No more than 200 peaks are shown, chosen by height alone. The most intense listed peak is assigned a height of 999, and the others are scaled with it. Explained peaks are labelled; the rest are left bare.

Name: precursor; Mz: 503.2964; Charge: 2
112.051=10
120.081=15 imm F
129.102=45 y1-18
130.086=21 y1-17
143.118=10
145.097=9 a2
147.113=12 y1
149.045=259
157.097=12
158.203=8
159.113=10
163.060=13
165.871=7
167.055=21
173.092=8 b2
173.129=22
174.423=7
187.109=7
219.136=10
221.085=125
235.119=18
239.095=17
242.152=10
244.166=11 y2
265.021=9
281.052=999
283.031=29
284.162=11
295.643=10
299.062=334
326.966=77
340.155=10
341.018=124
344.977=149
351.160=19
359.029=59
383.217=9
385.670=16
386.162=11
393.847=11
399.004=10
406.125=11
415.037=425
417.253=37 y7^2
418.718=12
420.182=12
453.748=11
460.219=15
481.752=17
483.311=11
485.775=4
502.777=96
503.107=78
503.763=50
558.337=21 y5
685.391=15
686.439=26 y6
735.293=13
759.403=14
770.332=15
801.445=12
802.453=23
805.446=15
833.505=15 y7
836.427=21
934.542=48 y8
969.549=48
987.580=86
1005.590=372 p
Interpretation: ATFKSRAPK
P(correct): 90%
Intensity explained: 16%
Species: Homo sapiens
Neutral mass: 1004.578 Da

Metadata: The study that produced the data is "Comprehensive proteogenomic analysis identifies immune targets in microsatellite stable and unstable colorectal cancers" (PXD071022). Species: Homo sapiens. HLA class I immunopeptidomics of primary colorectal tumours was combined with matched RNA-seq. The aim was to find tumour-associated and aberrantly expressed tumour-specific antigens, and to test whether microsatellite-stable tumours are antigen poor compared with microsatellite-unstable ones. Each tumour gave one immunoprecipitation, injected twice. Sample conditions: material: primary tumor tissue (colon); clinical group: gastrointestinal stromal tumor; extract: HLA class I peptides (W6/32 immunoprecipitation). The peptides were measured without protease digestion. The instrument used was Orbitrap Ascend.